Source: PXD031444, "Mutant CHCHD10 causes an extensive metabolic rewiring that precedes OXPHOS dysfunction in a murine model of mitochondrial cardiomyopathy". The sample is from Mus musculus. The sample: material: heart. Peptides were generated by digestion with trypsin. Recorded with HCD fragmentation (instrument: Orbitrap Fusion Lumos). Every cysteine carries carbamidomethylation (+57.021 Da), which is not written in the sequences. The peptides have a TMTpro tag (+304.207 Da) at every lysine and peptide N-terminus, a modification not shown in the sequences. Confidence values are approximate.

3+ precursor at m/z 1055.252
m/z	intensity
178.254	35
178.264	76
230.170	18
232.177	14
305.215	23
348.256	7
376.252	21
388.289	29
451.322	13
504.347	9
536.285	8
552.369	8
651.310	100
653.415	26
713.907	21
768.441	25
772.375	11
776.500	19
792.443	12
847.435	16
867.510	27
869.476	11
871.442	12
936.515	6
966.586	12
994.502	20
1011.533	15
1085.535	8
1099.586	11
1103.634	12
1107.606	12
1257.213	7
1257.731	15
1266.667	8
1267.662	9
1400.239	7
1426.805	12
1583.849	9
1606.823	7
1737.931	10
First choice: ACDPVFKPGPPTNAHVVDTTK
How sure: secure, 99%
Calculated mass: 3162.7317 Da
Share of listed intensity explained: 59%
Backbone bonds with an ion: 14 of 20
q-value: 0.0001
From protein: Titin (Ttn, A2ASS6)
Protein's organism: Mus musculus
Precursor neutral mass: 3162.734 Da
Peaks accounted for:
tag ion 305.215
a1 348.256
b1 376.252
y1 451.322
b2 536.285
y2 552.369
b3 651.310
y3 653.415
b7(2+) 713.907
y4 768.441
int(PVFK) 776.500
y12(2+) 792.443
b5 847.435
y5 867.510
y14(2+) 869.476
y6 966.586
b6 994.502
b15(2+) 1099.586
y7 1103.634
y18(2+) 1257.213
b7 1426.805
y12 1583.849
y14 1737.931